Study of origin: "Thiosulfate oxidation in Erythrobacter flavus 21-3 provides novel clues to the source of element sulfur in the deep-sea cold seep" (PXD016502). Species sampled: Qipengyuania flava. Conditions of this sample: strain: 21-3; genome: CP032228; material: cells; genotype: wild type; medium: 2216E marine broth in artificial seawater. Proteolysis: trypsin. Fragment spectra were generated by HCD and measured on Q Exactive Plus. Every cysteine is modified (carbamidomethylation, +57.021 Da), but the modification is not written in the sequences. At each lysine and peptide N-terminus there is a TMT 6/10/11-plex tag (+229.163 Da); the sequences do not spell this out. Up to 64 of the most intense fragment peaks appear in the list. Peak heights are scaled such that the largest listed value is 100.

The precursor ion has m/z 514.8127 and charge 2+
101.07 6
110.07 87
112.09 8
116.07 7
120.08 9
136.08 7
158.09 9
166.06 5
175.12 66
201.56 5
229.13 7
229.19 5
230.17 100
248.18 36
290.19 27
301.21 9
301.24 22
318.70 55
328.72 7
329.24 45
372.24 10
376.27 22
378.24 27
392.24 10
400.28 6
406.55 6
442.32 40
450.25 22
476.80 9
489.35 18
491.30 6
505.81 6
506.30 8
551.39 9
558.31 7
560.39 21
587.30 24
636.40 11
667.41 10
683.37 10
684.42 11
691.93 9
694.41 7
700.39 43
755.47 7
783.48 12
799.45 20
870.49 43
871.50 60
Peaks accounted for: y1 +R at 175.12, y4 +GFA at 450.25, y5 +H at 587.30, y6 +L at 700.39, b1 +V at 329.24, b2 +L at 442.32, b4 +HG at 636.40, b4^2+ at 318.70, b5 +F at 783.48, b5^2+ at 392.24, y1-NH3 at 158.09, y2-NH3 at 229.13, a1 at 301.24, a3 at 551.39, a5 at 755.47, precursor-H2O^2+ at 505.81, precursor-NH3^2+ at 506.30, imm H at 110.07, imm R-NH3 at 112.09, imm F at 120.08, intact tag at 230.17
First choice: VLHGFAR (secure, 99%)
Modifications: only the fixed ones
Chemical formula: C45[13C]4H78N13[15N]O10
Monoisotopic mass: 1027.6130 Da
Intensity explained: 59%
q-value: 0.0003
Protein: GTP cyclohydrolase 1 (folE, A0A222EV90)
Residues: 123-129
Stretches of unproven order: none